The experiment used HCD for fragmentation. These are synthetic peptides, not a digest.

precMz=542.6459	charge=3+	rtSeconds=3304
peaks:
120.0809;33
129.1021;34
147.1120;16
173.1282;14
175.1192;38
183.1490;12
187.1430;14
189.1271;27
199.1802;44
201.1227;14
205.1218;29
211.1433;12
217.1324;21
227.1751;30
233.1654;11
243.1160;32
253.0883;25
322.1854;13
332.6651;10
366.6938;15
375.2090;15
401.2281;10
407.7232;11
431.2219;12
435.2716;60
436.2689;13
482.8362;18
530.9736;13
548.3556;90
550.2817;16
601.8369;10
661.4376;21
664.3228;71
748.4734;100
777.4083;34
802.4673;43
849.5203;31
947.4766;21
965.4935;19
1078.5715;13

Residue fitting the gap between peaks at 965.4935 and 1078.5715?
Peak-to-peak difference 113.0780; matches leucine or isoleucine (L/I), residue mass 113.0841.

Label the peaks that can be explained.
175.1192: y1 +R, 322.1854: y2 +F, 435.2716: y3 +I, 548.3556: y4 +L, 661.4376: y5 +L, 748.4734: y6 +S, 849.5203: y7 +T, 550.2817: b4, 664.3228: b5 +N, 332.6651: b5++, 777.4083: b6 +L, 965.4935: b8 +TS, 1078.5715: b9 +L, 431.2219: b7-NH3++, 947.4766: b8-H2O, 173.1282: int. SL-CO, 199.1802: int. LL-CO, 201.1227: int. SL, 227.1751: int. LL, 120.0809: F immonium

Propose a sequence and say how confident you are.
MRYVNLTSLLIFR
Reliability: 0.99

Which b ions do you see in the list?
b4, b5, b6, b8 and b9.